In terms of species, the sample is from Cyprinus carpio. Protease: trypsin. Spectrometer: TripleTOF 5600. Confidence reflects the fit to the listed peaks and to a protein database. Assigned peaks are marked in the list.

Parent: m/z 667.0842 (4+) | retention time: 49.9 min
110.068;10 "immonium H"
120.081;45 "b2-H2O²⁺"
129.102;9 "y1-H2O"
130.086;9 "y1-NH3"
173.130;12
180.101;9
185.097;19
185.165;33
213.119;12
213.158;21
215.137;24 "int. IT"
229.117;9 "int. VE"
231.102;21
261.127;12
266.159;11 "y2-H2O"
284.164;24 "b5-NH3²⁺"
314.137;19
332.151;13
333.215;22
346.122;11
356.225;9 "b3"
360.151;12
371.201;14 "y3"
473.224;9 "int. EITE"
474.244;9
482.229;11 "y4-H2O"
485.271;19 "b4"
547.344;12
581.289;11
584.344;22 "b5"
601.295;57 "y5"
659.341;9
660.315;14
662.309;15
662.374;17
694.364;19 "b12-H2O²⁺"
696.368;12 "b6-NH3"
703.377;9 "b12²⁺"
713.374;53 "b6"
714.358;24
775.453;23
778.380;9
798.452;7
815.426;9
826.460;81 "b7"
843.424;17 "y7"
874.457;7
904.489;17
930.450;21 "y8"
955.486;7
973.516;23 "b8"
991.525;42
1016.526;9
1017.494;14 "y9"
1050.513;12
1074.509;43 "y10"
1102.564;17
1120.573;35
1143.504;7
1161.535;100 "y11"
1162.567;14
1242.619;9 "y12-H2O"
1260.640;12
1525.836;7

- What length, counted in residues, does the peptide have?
  Number of residues: 24.

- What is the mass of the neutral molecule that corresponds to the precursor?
  By the relation M = (m/z − 1.00728) × 4, M is 2664.308 Da.

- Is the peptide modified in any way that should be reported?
  No reportable modification.

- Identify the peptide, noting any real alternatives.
  KQVEVELFTETTVSGSSEITESHK, probability 0.99

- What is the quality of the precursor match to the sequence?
  Using the theoretical m/z of 667.0855, one obtains an error of -2.0 ppm.

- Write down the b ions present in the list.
  b3, b4, b5, b6, b7, b8 and b12.